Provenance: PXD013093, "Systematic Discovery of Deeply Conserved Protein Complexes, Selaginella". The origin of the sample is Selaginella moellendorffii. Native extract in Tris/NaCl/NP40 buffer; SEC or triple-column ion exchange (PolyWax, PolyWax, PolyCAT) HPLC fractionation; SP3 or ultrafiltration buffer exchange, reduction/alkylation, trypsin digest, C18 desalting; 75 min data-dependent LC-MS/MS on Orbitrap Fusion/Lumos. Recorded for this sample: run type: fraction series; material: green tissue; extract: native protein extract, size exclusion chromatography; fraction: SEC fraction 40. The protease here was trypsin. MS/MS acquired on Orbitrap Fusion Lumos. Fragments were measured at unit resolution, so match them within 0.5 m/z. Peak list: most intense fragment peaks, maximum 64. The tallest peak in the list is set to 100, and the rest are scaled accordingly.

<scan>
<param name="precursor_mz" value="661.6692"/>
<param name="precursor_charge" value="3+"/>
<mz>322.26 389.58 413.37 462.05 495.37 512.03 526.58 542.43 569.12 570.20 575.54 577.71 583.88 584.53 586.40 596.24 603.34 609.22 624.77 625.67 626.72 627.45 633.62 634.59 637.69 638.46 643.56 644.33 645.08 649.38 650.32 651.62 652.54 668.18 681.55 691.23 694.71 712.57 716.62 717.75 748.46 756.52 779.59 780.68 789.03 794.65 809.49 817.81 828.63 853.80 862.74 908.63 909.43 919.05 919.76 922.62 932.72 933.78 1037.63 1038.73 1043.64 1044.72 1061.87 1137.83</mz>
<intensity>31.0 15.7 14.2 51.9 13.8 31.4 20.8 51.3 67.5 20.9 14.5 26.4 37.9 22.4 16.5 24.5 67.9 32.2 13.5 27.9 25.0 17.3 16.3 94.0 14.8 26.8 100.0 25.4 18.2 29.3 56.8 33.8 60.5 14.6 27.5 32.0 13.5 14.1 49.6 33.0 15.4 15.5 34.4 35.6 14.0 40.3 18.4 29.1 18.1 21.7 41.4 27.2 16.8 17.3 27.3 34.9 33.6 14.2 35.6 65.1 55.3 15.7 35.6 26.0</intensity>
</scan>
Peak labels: 389.58 y3, 603.34 y5, 716.62 y6, 817.81 y7, 932.72 y8, 1061.87 y9, 681.55 b6, 794.65 b7, 922.62 b8, 462.05 b8²⁺, 526.58 b9²⁺, 583.88 b10²⁺, 634.59 b11²⁺, 691.23 b12²⁺, 748.46 b13²⁺, 862.74 b15²⁺, 919.05 b16²⁺, 625.67 b11-H2O²⁺, 789.03 b14-H2O²⁺, 853.80 b15-H2O²⁺, 933.78 y8 isotope
Proposed peptides:
- ILHSDDIQEDTLDVEIK: high, 99%
Mods: none
Elemental formula: C85H139N21O33
Calculated monoisotopic mass: 1981.9844 Da
Matched intensity: 36%
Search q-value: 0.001
Measured neutral mass: 1981.986 Da
Residues the ladder does not order: I1-D6